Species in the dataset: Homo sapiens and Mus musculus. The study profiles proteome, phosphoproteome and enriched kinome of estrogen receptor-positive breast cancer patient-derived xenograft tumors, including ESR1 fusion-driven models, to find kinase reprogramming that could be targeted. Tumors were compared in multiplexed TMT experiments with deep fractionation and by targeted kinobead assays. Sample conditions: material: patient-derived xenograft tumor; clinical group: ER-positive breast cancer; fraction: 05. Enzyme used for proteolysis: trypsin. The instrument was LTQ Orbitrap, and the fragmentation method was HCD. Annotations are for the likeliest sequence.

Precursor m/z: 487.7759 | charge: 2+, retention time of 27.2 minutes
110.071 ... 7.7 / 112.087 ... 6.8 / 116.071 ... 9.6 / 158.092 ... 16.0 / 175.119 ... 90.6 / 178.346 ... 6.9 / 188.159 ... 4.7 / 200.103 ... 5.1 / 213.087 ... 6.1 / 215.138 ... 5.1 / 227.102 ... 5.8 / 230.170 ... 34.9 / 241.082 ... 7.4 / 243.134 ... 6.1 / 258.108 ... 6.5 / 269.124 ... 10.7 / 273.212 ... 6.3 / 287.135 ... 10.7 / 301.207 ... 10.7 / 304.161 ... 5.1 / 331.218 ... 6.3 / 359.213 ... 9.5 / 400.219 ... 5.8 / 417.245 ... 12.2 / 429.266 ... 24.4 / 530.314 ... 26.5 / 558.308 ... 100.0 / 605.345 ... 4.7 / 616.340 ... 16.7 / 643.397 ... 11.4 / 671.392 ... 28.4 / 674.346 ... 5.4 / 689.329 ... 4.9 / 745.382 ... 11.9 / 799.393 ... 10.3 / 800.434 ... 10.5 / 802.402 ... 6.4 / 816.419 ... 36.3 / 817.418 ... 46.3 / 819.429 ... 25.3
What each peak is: 112.087 is imm R-NH3; 158.092 is y1-NH3; 175.119 is y1; 200.103 is int. AGA; 215.138 is int. LE-CO; 230.170 is tag ion; 243.134 is int. LE; 287.135 is y2-NH3; 304.161 is y2; 331.218 is a1; 359.213 is b1; 400.219 is y3-NH3; 417.245 is y3; 530.314 is a4; 558.308 is b4; 616.340 is y6; 643.397 is a5; 671.392 is b5; 800.434 is b6
Likeliest peptide: [+229.1629]-EAGALER
ID confidence: toss-up, 55%
Other possibilities: [+229.1629]-EAGAIER (long shot, 20%); [+229.1629]-AAADLER (long shot, 10%)
Observed mass: 973.537 Da